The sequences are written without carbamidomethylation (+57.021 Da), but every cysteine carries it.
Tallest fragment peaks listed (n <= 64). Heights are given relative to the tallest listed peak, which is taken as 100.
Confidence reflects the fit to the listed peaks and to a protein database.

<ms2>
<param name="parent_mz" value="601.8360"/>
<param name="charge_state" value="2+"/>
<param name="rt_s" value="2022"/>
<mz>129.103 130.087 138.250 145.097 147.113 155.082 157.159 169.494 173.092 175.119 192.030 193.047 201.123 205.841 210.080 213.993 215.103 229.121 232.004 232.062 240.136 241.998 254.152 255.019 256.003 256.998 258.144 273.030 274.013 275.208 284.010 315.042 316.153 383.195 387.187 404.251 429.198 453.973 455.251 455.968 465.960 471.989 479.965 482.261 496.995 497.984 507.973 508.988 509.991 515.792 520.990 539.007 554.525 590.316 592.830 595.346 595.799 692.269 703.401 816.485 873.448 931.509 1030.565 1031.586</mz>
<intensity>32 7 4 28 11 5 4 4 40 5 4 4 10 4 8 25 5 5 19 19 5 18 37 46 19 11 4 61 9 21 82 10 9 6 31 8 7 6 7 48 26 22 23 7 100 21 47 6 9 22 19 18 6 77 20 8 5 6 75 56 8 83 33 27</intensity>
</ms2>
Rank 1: ATVN[Deamidated]LLGEEKK, probability 99%
Molecular formula: C52H91N13O19
Monoisotopic mass: 1201.6554 Da
Intensity explained: 43%
Backbone bonds with an ion: 8 of 10
Source protein: Receptor expression-enhancing protein 5 (REEP5, Q00765)
Protein positions: 177-187
Observed mass: 1201.657 Da
Order not fixed by the main ion series: A1-T2, G7-E8
Peak labels: y8+ 931.509, y5+ 590.316, y6+ 703.401, y7+ 816.485, b2+ 173.092, b3-H2O+ 254.152, y1-H2O+ 129.103, b4+ 387.187, a2+ 145.097, y9++ 515.792, y2+ 275.208, precursor-H2O++ 592.830, y1+ 147.113, int(TV) 201.123, int(TVN[Deamidated]) 316.153, y3+ 404.251, b6-H2O+ 595.346, b5-H2O+ 482.261, int(LGEE) 429.198, y1-NH3+ 130.087, b2-H2O+ 155.082, int(EK-H2O) 240.136, int(VN[Deamidated]) 215.103, int(EK) 258.144

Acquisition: organism=Homo sapiens. Digested with trypsin. Fragmentation was done with HCD.